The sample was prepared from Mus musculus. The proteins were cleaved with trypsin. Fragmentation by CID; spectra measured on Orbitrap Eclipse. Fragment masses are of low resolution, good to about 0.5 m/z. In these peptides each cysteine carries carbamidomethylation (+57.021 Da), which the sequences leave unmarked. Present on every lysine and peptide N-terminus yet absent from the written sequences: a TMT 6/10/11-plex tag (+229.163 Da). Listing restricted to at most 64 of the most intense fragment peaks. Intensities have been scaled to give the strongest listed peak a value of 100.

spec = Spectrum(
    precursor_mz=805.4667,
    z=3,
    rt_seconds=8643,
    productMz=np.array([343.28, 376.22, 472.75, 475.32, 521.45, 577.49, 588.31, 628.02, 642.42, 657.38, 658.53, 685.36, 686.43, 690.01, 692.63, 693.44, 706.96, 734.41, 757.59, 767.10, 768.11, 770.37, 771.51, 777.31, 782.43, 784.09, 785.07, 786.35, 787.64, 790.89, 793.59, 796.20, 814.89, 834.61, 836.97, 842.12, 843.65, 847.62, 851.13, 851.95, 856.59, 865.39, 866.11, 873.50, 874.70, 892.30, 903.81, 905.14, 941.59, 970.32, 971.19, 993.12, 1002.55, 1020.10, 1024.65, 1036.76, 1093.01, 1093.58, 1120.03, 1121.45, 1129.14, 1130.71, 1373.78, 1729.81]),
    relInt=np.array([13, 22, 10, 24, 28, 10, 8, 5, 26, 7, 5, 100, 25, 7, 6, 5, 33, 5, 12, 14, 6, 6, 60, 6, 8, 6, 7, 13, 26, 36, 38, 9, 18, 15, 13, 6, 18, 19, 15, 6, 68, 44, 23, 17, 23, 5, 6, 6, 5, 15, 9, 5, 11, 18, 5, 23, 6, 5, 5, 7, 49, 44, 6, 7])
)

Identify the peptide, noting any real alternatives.
* LSQVLRDLEEESTPIVK	0.99

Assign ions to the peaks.
343.28: b1
376.22: y1
475.32: y2
521.45: b7²⁺
588.31: y3
642.42: b9²⁺
657.38: b4
685.36: y4
686.43: y4 M+1
706.96: b10²⁺
770.37: b5
771.51: b11²⁺
786.35: y5
814.89: b12²⁺
856.59: b13-H2O²⁺
865.39: b13²⁺
873.50: y6
905.14: b14-H2O²⁺
970.32: b15²⁺
993.12: y15²⁺
1002.55: y7
1020.10: b16²⁺
1024.65: b7-NH3
1036.76: y16²⁺
1373.78: y10
1729.81: b13

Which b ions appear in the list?
b1, b4, b5, b7, b9, b10, b11, b12, b13, b15 and b16.

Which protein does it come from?
Endoplasmic reticulum transmembrane helix translocase (Atp13a1, Q9EPE9), residues 930 to 946 (other genes whose proteins hold it: 1).